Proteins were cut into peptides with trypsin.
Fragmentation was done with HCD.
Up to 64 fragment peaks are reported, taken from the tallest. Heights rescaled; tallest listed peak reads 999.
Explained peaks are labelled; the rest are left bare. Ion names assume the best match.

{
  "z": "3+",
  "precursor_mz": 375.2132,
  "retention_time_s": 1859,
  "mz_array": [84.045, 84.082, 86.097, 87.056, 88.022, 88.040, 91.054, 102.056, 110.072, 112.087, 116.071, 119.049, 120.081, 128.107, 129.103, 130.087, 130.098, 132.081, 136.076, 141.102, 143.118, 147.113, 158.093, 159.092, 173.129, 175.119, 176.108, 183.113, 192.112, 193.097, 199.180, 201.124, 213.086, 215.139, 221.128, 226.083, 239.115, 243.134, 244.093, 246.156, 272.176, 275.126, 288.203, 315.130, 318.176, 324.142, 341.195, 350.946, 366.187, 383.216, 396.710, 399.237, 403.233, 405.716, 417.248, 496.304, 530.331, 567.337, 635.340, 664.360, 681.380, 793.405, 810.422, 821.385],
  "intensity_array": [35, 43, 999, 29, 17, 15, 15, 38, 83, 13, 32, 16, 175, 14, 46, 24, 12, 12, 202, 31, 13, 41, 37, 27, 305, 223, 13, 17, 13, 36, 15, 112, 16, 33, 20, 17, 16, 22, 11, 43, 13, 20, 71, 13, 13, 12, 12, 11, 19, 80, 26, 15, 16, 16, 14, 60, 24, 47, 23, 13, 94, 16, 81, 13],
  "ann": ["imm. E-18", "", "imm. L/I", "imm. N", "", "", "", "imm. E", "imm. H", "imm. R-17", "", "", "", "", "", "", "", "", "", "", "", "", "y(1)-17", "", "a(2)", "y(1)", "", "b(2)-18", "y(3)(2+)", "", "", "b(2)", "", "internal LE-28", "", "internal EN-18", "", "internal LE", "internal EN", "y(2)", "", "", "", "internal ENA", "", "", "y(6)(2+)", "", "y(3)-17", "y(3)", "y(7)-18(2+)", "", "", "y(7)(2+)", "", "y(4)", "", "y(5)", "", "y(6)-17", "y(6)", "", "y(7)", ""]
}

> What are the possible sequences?
1) ISLENAIHAR | 0.99

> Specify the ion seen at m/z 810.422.
m/z: 810.422 | Ion: y(7) | Description: the last 7 residues (ENAIHAR), charge 1+

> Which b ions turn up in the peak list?
b2.

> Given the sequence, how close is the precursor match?
The calculated m/z comes out at 375.2121, for an error of +2.9 ppm.